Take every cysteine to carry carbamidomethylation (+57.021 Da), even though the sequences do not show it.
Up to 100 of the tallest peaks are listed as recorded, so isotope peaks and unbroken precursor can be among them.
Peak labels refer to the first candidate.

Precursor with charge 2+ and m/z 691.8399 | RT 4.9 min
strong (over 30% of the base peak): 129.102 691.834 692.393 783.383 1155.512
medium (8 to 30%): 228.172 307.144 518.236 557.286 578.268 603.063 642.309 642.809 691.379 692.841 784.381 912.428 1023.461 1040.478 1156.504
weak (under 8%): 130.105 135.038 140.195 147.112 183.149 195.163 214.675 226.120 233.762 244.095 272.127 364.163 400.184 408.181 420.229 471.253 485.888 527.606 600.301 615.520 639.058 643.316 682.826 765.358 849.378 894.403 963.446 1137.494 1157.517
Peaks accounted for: 147.112 y1; 307.144 y2; 420.229 y3; 557.286 y4; 783.383 y6; 912.428 y7; 1040.478 y8; 1155.512 y9; 578.268 y9 2+; 642.309 y10 2+; 228.172 b2; 471.253 b4; 600.301 b5; 963.446 b8; 129.102 y1-H2O; 765.358 y6-H2O; 894.403 y7-H2O; 1023.461 y8-NH3; 1137.494 y9-H2O; 682.826 parent-H2O 2+; 244.095 int DQ; 364.163 int PEH; 130.105 y1-H2O M+1; 642.809 y10 2+ M+1; 643.316 y10 2+ M+2; 784.381 y6 M+1
Likeliest peptide: VKDQEPEHLCK
Match confidence: very high
Not ruled out: nothing close
Backbone bonds with an ion: 9 of 10
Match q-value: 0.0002
Measured neutral mass: 1381.665 Da
Order not fixed by the main ion series: P6-E7

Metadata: Digest: trypsin. Acquisition was done on Q Exactive HF.